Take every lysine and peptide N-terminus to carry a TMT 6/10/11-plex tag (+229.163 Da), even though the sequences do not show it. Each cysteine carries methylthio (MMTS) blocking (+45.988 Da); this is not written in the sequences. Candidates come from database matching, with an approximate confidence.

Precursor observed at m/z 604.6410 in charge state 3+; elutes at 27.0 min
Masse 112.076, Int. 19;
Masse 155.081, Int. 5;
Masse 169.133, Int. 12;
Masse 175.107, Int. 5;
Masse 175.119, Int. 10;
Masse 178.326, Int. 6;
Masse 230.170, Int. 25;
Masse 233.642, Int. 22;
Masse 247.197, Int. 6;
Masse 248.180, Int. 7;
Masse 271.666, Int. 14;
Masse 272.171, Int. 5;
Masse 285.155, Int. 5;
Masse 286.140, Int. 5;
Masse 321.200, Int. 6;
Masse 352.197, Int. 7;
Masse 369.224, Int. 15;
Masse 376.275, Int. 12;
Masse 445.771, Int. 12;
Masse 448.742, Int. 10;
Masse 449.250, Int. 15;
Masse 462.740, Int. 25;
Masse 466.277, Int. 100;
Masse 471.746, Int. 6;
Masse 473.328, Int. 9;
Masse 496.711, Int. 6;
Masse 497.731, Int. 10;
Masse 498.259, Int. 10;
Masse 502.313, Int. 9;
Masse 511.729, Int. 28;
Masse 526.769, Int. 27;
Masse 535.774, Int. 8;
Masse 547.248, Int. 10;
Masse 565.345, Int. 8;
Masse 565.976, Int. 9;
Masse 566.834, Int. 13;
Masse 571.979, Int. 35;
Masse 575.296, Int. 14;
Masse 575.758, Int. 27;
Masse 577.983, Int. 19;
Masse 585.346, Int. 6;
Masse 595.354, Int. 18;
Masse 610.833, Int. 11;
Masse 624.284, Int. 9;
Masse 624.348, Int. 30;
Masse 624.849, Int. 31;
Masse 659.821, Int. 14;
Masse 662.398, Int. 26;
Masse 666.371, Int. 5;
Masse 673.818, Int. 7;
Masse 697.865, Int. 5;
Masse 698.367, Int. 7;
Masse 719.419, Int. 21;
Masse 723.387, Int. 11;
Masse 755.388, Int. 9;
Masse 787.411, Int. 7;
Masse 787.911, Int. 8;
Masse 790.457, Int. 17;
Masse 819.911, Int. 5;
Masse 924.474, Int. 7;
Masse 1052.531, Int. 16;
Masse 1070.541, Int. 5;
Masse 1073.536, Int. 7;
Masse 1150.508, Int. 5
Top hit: M[Oxidation]DLHS[Phospho]IAGPPVPPR (moderate) or M[Oxidation]DLHS[Phospho]IAGPVPPPR (very weak) or MDLH[Oxidation]S[Phospho]IAGPPVPPR (very weak)
Protein's organism: Mus musculus
Matched peaks for the first candidate: precursor-H3PO4+++ at 571.979, b6++ at 511.729, b8++ at 575.758, b8-H3PO4++ at 526.769, y6 at 662.398, tag ion at 230.170, b6-H3PO4++ at 462.740, y7 at 719.419, y8 at 790.457, b8-H3PO4 at 1052.531, y3 at 369.224, b9-H3PO4++ at 575.296, b7-H3PO4++ at 498.259, y1 at 175.119, b7++ at 547.248, b9++ at 624.284, y5 at 565.345, y10++ at 535.774, b6-H3PO4 at 924.474, y3-NH3 at 352.197, y10 at 1070.541, y2 at 272.171, b8 at 1150.508

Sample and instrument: Sampled organism(s): Mus musculus. The study asks how the natural compound Corylin delays aging in mice, using proteome, phosphoproteome and lysine acetylome profiling of quadriceps, kidney and liver from male and female mice. Young, aged, and aged Corylin-treated mice are compared, with samples multiplexed by TMT 10-plex labeling alongside a pooled reference channel. These runs are the phosphoproteome part. Recorded for this sample: strain: C57BL/6J; material: quadriceps muscle; extract: TiO2 phosphopeptide enrichment (acetyl-lysine flow-through); sex: male; mixed groups: young, aged, aged + Corylin, pooled reference. The protease used was trypsin. For these measurements the instrument was Orbitrap Fusion Lumos.